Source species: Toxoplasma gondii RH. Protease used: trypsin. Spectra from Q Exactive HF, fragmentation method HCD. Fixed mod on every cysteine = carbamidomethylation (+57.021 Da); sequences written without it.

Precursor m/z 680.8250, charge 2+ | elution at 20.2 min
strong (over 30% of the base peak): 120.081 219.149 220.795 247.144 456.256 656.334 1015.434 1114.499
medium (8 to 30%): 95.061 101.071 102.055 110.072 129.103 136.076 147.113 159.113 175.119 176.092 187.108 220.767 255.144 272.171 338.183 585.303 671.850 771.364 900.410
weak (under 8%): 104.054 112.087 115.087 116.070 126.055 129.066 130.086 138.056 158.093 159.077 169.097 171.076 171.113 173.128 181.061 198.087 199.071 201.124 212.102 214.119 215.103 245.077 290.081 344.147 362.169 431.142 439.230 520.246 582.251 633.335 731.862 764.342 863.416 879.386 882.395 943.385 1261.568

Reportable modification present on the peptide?
The answer is no.

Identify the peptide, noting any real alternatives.
VFVDEDAEPSPR (prob. 0.99)

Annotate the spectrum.
- 175.119: y1
- 272.171: y2
- 456.256: y4
- 585.303: y5
- 656.334: y6
- 771.364: y7
- 900.410: y8
- 1015.434: y9
- 1114.499: y10
- 1261.568: y11
- 247.144: b2
- 158.093: y1-NH3
- 255.144: y2-NH3
- 439.230: y4-NH3
- 882.395: y8-H2O
- 219.149: a2
- 187.108: internal-VD-CO
- 215.103: internal-VD
- 245.077: internal-DE
- 344.147: internal-VDE
- 362.169: internal-FVD
- 431.142: internal-DEDA
- 102.055: Imm-E
- 112.087: Imm-R-NH3
- 120.081: Imm-F

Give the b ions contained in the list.
b2.

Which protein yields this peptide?
Multi-pass transmembrane protein (BN1205_070580, B9PQM0), residues 46 to 57.

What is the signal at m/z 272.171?
The peak at m/z 272.171 comes from y2, that is, the last 2 residues (PR), charge 1+.

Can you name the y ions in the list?
y1, y2, y4, y5, y6, y7, y8, y9, y10 and y11.